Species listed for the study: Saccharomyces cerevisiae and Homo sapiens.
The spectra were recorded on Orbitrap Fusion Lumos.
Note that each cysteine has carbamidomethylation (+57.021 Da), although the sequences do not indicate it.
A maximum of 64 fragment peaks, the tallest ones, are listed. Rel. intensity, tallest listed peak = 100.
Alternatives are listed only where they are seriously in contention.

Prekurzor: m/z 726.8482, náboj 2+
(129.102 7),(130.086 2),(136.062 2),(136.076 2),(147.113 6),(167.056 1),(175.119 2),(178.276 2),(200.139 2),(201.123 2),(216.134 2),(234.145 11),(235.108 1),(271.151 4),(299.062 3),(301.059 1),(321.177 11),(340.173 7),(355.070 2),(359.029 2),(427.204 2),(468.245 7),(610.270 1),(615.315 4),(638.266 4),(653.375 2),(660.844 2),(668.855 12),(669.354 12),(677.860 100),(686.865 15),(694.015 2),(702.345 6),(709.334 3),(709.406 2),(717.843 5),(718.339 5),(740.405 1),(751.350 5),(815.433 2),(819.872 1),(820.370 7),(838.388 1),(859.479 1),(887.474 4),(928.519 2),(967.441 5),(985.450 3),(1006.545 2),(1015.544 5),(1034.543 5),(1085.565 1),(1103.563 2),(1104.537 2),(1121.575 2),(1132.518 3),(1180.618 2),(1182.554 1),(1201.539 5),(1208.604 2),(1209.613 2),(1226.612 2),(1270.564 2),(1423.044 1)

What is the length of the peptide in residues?
Number of residues: 12.

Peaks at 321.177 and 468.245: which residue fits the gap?
It works out to 147.068, which fits phenylalanine (F) (residue mass 147.068).

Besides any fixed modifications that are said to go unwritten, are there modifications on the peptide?
Yes, phosphorylation on S3.

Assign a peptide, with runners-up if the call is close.
RNS(+79.97)SILSFFSSK
Certainty: 95%
Close rivals: none close

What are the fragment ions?
| m/z | ion |
|---|---|
| 129.102 | y1-H2O |
| 130.086 | y1-NH3 |
| 147.113 | y1 |
| 201.123 | int SI |
| 216.134 | y2-H2O |
| 234.145 | y2 |
| 235.108 | int SF |
| 271.151 | b2 |
| 321.177 | y3 |
| 340.173 | b3-H3PO4 |
| 427.204 | b4-H3PO4 |
| 468.245 | y4 |
| 610.270 | a5 |
| 615.315 | y5 |
| 638.266 | b5 |
| 653.375 | b6-H3PO4 |
| 677.860 | parent-H3PO4^2+ |
| 702.345 | y6 |
| 717.843 | parent-H2O^2+ |
| 718.339 | parent-NH3^2+ |
| 740.405 | b7-H3PO4 |
| 751.350 | b6 |
| 815.433 | y7 |
| 820.370 | b7-H2O |
| 838.388 | b7 |
| 887.474 | b8-H3PO4 |
| 928.519 | y8 |
| 967.441 | b8-H2O |
| 985.450 | b8 |
| 1015.544 | y9 |
| 1034.543 | b9-H3PO4 |
| 1104.537 | a9 |
| 1121.575 | b10-H3PO4 |
| 1132.518 | b9 |
| 1182.554 | y10 |
| 1201.539 | b10-H2O |
| 1208.604 | b11-H3PO4 |
| 1209.613 | b11-H3PO4 isotope |